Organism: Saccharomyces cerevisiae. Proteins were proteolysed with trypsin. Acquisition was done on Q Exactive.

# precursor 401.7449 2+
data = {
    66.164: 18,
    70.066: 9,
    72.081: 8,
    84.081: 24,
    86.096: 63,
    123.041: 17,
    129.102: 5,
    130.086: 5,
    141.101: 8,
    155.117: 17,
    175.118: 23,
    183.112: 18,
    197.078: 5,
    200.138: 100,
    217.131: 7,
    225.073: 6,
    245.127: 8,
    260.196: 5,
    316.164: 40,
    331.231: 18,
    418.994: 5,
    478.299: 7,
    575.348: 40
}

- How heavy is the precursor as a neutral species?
  By the relation M = (m/z − 1.00728) × 2, M is 801.475 Da.

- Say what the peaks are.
  y2 +IK: 260.196
y3 +A: 331.231
y4 +F: 478.299
y5 +P: 575.348
y1-H2O: 129.102
y1-NH3: 130.086
a2: 200.138
internal PF: 245.127
internal PFA: 316.164
Imm-P: 70.066
Imm-K-NH3: 84.081
Imm-L/I: 86.096

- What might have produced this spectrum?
  - NIPFAIK	confident

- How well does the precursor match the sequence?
  m/z (calc) = 401.7447; error = +0.5 ppm.

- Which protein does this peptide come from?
  RNA-binding protein PIN4 (PIN4, P34217), residues 91 to 97.

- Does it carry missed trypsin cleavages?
  Missed sites: 0.

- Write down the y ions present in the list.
  y2, y3, y4 and y5.